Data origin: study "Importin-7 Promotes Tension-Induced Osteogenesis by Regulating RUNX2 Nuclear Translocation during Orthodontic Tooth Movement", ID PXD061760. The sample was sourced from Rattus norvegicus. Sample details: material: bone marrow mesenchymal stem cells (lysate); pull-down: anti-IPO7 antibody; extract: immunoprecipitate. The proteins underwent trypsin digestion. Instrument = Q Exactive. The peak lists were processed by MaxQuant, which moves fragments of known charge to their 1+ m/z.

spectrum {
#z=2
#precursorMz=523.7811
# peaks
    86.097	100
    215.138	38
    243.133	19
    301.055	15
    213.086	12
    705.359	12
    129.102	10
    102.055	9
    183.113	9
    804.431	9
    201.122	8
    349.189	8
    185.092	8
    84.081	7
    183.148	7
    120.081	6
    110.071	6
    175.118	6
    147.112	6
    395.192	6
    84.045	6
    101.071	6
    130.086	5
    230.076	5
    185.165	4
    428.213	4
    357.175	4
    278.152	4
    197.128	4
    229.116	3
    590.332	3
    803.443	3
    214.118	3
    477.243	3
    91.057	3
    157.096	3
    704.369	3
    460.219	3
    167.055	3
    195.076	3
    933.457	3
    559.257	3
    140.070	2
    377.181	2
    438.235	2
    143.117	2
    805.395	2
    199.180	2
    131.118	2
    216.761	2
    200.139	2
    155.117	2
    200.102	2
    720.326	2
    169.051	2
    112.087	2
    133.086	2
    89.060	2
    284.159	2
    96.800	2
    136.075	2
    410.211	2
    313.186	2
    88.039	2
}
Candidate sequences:
* LEVN(deam)LQAMK, probability 99%
Mods: deamidation on N4
Chemical formula: C45H79N11O15S
Intensity explained: 63%
Source protein: Myosin-9 (Myh9, Q62812)
Organism: Rattus norvegicus
Neutral mass: 1045.548 Da
Order not fixed by the main ion series: L1-E2
Identified fragments: 84.045 = imm. E-H2O; 84.081 = imm. K-NH3; 86.097 = imm. L/I; 101.071 = imm. Q; 102.055 = imm. E; 129.102 = y1-H2O; 130.086 = y1-NH3; 147.112 = y1; 200.102 = int. QA; 201.122 = int. EV-CO; 215.138 = a2; 229.116 = int. EV; 243.133 = b2; 278.152 = y2; 313.186 = int. LQA; 349.189 = y3; 357.175 = int. N(deam)LQ; 428.213 = int. N(deam)LQA; 460.219 = y4-NH3; 477.243 = y4; 590.332 = y5; 705.359 = y6; 804.431 = y7